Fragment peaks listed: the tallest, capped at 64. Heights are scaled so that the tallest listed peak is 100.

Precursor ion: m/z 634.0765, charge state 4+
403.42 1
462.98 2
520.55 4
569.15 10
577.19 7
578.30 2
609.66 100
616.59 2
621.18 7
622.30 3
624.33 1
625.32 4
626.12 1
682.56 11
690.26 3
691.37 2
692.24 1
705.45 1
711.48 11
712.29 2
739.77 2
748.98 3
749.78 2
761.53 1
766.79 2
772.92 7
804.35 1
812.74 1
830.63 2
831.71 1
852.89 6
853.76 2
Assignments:
711.48 y18 3+
682.56 b13-H2O 2+
462.98 y7 2+
Call: AFALSPNEPEVLLLDYPSHQHR
Confidence: strong, 90%
Mods: none
Monoisotopic mass: 2532.2761 Da
Explained intensity: 11%
Protein: Acyl-coenzyme A oxidase (SELMODRAFT_122536, D8SQF1)
Residues: 365-386
Organism: Selaginella moellendorffii

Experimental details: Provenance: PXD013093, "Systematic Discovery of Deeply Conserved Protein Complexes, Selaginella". This sample is of Selaginella moellendorffii origin. Experimental condition: run type: fraction series; material: green tissue; extract: native protein extract, size exclusion chromatography; fraction: SEC fraction 23. Proteins were proteolysed with trypsin. The instrument was Orbitrap Fusion Lumos. Fragment tolerance: 0.5 m/z.